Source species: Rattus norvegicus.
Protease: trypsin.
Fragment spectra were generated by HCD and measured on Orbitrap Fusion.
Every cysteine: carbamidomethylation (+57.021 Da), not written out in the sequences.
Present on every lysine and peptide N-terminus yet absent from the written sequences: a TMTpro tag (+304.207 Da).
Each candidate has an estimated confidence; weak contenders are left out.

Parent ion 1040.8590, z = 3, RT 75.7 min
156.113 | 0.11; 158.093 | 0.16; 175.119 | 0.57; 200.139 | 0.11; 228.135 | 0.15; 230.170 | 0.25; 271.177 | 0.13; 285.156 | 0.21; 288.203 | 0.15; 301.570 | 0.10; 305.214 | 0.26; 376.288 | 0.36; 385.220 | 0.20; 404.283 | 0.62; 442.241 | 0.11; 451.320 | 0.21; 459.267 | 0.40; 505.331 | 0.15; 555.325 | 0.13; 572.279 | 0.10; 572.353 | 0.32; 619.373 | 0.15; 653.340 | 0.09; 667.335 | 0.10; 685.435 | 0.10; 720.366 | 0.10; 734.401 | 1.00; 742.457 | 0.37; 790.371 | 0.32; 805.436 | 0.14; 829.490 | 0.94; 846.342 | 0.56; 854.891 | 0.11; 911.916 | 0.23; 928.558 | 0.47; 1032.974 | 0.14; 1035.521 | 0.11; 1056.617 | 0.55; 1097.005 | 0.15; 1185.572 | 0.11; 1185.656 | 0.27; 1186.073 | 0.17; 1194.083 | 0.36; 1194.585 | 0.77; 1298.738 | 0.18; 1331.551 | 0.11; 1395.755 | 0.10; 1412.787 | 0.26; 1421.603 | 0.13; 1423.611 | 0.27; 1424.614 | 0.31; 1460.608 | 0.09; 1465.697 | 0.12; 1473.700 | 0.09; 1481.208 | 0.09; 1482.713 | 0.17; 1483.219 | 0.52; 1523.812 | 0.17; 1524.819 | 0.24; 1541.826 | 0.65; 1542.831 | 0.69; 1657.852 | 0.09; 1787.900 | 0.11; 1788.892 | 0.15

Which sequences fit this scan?
VTNDARENEMDENLEQVSGIIGNLR, 99%

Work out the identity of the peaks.
y1-NH3 158.093, y1 175.119, NL-CO internal 200.139, NL internal 228.135, y2-NH3 271.177, IGN internal 285.156, y2 288.203, intact tag 305.214, a1 376.288, y3-NH3 385.220, b1 404.283, y4-NH3 442.241, y4 459.267, b2 505.331, y5-NH3 555.325, y5 572.353, b3 619.373, b9 2+ 667.335, y6 685.435, b4 734.401, y7 742.457, b11 2+ 790.371, b5 805.436, y8 829.490, b12 2+ 854.891, b13 2+ 911.916, y9 928.558, b15 2+ 1032.974, y10 1056.617, b16 2+ 1097.005, y21-NH3 2+ 1185.572, y11 1185.656, y21-NH3 2+ M+1 1186.073, y21 2+ 1194.083, y21 2+ M+1 1194.585, y12 1298.738, y13-NH3 1395.755, y13 1412.787, y14-H2O 1523.812, y14-H2O M+1 1524.819, y14 1541.826, y14 M+1 1542.831, y16 1787.900, y16 M+1 1788.892